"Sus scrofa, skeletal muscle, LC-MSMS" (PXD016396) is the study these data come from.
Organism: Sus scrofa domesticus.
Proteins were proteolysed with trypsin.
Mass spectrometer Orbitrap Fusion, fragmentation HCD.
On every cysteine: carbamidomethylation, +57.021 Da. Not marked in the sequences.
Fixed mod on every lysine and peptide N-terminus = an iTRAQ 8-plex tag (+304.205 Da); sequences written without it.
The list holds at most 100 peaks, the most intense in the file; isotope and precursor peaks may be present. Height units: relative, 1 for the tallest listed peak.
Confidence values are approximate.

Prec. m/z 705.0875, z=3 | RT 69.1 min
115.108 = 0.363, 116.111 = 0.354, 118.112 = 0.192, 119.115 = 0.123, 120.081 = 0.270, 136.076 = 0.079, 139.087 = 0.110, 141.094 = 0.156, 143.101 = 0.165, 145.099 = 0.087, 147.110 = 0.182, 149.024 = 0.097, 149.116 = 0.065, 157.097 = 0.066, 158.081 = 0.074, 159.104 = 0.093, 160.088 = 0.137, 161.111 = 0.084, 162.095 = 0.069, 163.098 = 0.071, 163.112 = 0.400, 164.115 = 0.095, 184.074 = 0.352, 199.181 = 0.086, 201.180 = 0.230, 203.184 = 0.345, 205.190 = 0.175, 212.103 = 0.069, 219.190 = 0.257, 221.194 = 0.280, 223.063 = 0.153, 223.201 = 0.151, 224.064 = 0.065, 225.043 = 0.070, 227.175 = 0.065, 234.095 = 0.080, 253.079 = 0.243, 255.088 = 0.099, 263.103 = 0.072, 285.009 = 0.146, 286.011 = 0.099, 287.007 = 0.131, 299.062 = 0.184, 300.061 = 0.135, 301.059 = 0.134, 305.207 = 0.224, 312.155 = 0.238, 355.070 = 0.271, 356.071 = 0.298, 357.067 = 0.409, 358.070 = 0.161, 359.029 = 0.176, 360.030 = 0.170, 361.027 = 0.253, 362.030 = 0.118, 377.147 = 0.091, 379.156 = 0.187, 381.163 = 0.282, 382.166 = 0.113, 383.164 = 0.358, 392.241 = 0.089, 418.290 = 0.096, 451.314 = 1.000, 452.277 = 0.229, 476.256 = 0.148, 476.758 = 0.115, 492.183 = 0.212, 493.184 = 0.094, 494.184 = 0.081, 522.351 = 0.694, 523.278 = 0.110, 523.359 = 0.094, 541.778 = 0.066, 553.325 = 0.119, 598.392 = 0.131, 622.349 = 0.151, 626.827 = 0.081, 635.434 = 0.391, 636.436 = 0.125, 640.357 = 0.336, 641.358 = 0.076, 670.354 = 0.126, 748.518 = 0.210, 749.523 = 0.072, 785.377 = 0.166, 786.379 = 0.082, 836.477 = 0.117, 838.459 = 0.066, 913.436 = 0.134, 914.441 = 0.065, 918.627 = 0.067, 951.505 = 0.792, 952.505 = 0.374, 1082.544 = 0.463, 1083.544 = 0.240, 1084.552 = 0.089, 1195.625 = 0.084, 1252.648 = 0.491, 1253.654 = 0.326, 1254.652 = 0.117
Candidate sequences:
1) FTSPVDMLGILLAK, 99%
Molecular formula: C84[13C]14H165N21[15N]2O25S | Share of listed intensity explained: 42% | Cleavages seen: 12 of 13 | Observed mass: 2112.241 Da | Residues whose order the peaks leave open: P4-V5
Fragment annotation:
| m/z | ion |
|---|---|
| 115.108 | reporter ion |
| 116.111 | reporter ion |
| 118.112 | reporter ion |
| 119.115 | reporter ion |
| 312.155 | int PVD |
| 451.314 | y1 |
| 452.277 | b1 |
| 522.351 | y2 |
| 523.359 | y2 isotope |
| 553.325 | b2 |
| 622.349 | b3-18 |
| 635.434 | y3 |
| 636.436 | y3 isotope |
| 640.357 | b3 |
| 641.358 | b3 isotope |
| 748.518 | y4 |
| 749.523 | y4 isotope |
| 836.477 | b5 |
| 918.627 | y6 |
| 951.505 | b6 |
| 952.505 | b6 isotope |
| 1082.544 | b7 |
| 1083.544 | b7 isotope |
| 1084.552 | b7 2nd isotope |
| 1195.625 | b8 |
| 1252.648 | b9 |
| 1253.654 | b9 isotope |
| 1254.652 | b9 2nd isotope |